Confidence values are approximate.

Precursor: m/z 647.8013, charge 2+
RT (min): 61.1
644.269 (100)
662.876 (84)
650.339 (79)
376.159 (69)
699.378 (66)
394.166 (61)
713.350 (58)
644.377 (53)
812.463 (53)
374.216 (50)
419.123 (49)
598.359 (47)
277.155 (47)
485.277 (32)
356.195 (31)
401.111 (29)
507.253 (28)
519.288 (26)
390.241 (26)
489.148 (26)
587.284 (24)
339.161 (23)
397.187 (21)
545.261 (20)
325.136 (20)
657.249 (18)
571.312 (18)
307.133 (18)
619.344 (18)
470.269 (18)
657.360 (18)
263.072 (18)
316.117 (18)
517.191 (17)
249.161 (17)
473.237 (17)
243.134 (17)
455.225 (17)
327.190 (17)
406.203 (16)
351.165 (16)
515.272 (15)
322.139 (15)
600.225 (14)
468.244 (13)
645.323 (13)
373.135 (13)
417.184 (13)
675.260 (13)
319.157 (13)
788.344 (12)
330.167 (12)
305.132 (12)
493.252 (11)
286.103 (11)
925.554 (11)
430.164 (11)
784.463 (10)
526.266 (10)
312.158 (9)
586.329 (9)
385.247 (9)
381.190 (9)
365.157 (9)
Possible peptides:
#1 DEAGGSTGLLM[Oxidation]DL | confident
Mods: oxidation on M11 | Molecular formula: C52H87N13O23S | Calculated monoisotopic mass: 1293.5758 Da | Mass error: +9.4 ppm | Intensity explained: 17% | Bonds covered: 7 of 12 | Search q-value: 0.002 | From protein: COP9 signalosome complex subunit 9 (Cadr_000007633, A0A5N4E798) | Position in protein: 42-54 | Taxon: Camelus dromedarius | Stretches of unproven order: D1-A3, T7-G8, M11-L13
Peaks accounted for:
ion	m/z
y3-H2O	376.159
y3	394.166
y4	507.253
b8-H2O	657.249
b3	316.117
b6	517.191
b7-H2O	600.225
b4	373.135
b8	675.260
b9	788.344
y3-CH4SO	330.167
b5	430.164

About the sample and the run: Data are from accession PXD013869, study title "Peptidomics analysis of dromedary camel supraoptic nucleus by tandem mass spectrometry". Derived from Camelus dromedarius. Recorded for this sample: run type: fraction series; material: supraoptic nucleus; setting: summer; extract: aqueous 2,5-dihydroxybenzoic acid extract, C18 HPLC fraction. There was no protease digestion in this experiment. Instrument of acquisition: impact HD.